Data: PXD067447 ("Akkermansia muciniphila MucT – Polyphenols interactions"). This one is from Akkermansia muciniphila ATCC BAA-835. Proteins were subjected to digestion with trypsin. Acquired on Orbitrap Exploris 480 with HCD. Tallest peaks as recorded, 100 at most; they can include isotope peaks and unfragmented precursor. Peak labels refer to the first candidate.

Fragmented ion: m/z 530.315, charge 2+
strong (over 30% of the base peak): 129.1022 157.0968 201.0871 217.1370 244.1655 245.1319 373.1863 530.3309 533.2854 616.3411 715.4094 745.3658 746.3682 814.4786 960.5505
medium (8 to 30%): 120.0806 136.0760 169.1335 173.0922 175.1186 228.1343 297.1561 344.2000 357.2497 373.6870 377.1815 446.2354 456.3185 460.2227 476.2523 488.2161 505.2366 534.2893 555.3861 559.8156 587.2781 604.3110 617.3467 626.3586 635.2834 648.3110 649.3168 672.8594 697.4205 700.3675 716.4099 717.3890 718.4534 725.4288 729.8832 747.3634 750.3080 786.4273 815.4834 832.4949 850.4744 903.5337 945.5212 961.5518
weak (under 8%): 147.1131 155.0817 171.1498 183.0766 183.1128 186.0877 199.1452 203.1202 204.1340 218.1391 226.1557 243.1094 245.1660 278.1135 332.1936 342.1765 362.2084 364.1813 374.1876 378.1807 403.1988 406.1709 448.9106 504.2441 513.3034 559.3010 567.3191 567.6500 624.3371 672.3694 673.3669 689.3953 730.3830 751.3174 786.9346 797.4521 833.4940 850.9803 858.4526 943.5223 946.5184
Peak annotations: 147.1131 -> y1 +K | 244.1655 -> y2 +P | 357.2497 -> y3 +L | 456.3185 -> y4 +V | 555.3861 -> y5 +V | 718.4534 -> y6 +Y | 832.4949 -> y7 +N | 903.5337 -> y8 +A | 960.5505 -> y9 +G | 157.0968 -> b2 +VG | 228.1343 -> b3 +A | 342.1765 -> b4 +N | 505.2366 -> b5 +Y | 604.3110 -> b6 +V | 226.1557 -> y2-H2O | 943.5223 -> y9-NH3 | 488.2161 -> b5-NH3 | 587.2781 -> b6-NH3 | 129.1022 -> a2 | 243.1094 -> internal-GAN | 362.2084 -> internal-YVV | 377.1815 -> internal-NYV | 406.1709 -> internal-GANY | 476.2523 -> internal-NYVV | 136.0760 -> Y immonium | 245.1660 -> y2 M+1 | 833.4940 -> y7 M+1 | 961.5518 -> y9 M+1
Candidates:
* VGANYVVLPK | confident
Chemical formula: C50H82N12O13 | Share of listed intensity explained: 29% | Cleavages seen: 9 of 9 | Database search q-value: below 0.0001 | From protein: Cytidyltransferase-related domain protein (Amuc_1591, B2ULM4) | Location: 112-121 | Taxon: Akkermansia muciniphila | Precursor neutral mass: 1058.615 Da | Stretches of unproven order: none
Likely co-fragmented peptide: EALPDGMGIR (2+, m/z 529.77): 175.1186 -> y1 | 201.0871 -> b2 | 533.2854 -> y5 | 648.3110 -> y6 | 745.3658 -> y7 | 858.4526 -> y8